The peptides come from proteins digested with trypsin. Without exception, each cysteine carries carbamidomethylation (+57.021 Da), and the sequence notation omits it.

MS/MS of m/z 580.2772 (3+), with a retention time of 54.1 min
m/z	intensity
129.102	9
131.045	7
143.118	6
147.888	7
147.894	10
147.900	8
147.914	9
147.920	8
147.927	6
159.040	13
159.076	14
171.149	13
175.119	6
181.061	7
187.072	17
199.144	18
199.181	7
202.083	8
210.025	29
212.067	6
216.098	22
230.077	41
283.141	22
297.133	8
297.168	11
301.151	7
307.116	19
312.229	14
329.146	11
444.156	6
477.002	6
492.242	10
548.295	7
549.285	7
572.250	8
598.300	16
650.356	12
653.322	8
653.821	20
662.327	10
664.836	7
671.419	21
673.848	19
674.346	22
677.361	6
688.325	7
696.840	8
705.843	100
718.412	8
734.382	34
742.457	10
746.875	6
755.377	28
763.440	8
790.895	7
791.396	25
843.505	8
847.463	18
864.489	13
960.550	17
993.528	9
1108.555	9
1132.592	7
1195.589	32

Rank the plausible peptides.
(+43.01)-DAVSQSDETIDM(+15.99)LKK (85%)

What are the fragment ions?
m/z 650.356: y5
m/z 763.440: y6
m/z 864.489: y7
m/z 993.528: y8
m/z 1108.555: y9
m/z 1195.589: y10
m/z 598.300: y10^2+
m/z 662.327: y11^2+
m/z 705.843: y12^2+
m/z 755.377: y13^2+
m/z 790.895: y14^2+
m/z 159.040: b1
m/z 230.077: b2
m/z 329.146: b3
m/z 129.102: y1-18
m/z 847.463: y7-17
m/z 653.322: y11-18^2+
m/z 653.821: y11-17^2+
m/z 673.848: y12-64^2+
m/z 696.840: y12-18^2+
m/z 212.067: b2-18
m/z 131.045: a1
m/z 202.083: a2
m/z 301.151: a3
m/z 216.098: internal SQ
m/z 674.346: y12-64^2+ isotope

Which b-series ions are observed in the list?
b1, b2 and b3.

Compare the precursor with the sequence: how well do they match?
The expected m/z is 580.2770, making the error +0.4 ppm.

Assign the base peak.
m/z 705.843: y12^2+, the last 12 residues (SQSDETIDMLKK), charge 2+.

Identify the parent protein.
Conserved domain protein (cbdbA1024, A0A916KMN4), residues 155 to 169.